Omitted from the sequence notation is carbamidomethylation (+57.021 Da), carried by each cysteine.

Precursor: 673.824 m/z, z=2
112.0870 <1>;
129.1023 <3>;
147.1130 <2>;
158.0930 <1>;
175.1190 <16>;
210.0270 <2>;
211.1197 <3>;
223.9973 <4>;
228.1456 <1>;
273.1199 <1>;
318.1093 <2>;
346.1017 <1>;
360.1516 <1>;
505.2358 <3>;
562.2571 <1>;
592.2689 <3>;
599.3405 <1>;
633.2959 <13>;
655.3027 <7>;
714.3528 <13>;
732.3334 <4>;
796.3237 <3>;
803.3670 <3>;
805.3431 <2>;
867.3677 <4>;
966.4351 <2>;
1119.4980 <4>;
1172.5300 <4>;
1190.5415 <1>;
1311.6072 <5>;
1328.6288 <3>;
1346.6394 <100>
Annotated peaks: 175.1190 (y1 +R), 505.2358 (y5), 562.2571 (y6 +G), 633.2959 (y7 +A), 805.3431 (y9 +GD), 1119.4980 (y13), 228.1456 (b2 +AR), 714.3528 (b8), 1172.5300 (b14), 158.0930 (y1-NH3), 273.1199 (y2-NH3), 360.1516 (y3-NH3), 211.1197 (b2-NH3), 1346.6394 (precursor), 112.0870 (imm(R-NH3))
Top hit: ARGGSLGDAGGASDR (0.90)
Modifications: none; Formula: C51H87N21O22; Monoisotopic mass: 1345.6335 Da; Intensity explained: 77%; Bond coverage: 6 of 14; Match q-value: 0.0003; From protein: Cell division control protein 48 (CDC48, P25694); Location: 595-609; Measured neutral mass: 1345.633 Da

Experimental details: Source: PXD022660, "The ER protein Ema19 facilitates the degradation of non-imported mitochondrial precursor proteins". Species in the dataset: Chlamydomonas reinhardtii and Saccharomyces cerevisiae. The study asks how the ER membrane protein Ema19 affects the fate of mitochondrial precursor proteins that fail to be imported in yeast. Yeast grown in full glucose medium, glass-bead lysis, GFP-Trap pull-down, on-bead trypsin digest, C18 stage tips; 30 cm C18 column, 90 min gradient, Q Exactive HF, data-dependent top15 HCD. Sample details: material: cell lysate; medium: full medium with 2% glucose; extract: GFP-Trap co-immunoprecipitation, on-bead tryptic digest. The digesting enzyme was trypsin. The spectra were recorded on Q Exactive HF. Fragments with a clear isotope pattern were recalculated as singly charged ions.